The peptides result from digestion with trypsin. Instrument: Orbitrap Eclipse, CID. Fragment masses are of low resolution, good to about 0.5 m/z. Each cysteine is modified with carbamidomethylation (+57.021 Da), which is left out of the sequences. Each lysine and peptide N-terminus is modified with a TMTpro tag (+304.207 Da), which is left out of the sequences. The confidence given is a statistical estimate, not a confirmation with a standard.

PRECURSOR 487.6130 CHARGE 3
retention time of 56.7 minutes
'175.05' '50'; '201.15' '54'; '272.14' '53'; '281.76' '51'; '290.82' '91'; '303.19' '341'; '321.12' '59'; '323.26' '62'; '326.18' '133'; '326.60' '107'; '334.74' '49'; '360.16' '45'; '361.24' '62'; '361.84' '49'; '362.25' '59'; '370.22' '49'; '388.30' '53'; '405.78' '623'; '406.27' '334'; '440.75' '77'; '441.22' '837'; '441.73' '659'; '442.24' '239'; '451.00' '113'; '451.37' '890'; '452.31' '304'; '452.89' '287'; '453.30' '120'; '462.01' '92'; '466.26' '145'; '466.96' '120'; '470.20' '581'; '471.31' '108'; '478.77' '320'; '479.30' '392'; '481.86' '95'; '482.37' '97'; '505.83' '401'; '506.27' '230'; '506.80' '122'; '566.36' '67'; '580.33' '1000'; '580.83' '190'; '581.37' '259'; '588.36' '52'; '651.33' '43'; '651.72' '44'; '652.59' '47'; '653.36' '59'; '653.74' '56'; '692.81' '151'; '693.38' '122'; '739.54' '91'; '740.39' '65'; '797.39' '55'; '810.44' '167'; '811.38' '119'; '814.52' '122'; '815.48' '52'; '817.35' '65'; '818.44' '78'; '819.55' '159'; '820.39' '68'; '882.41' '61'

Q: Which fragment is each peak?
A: y(2)+ (580.33), y(1)+ (451.37), b(6)++ (441.22), b(5)++ (405.78), b(7)++ (505.83), y(1)+ iso1 (452.31), b(5)+ (810.44), y(3)++ (326.18), p-H2O+++ (481.86), y(2)++ (290.82), b(4)+ (739.54), b(4)++ (370.22), y(3)+ (651.33)

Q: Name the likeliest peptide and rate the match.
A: GFTEAAEK (confident, 99%)

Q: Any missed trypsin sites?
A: No missed sites.

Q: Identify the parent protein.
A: Glucanase (KY5_2990c, A0A291Q8X3), residues 108 to 115.

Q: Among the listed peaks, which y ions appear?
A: y1, y2 and y3.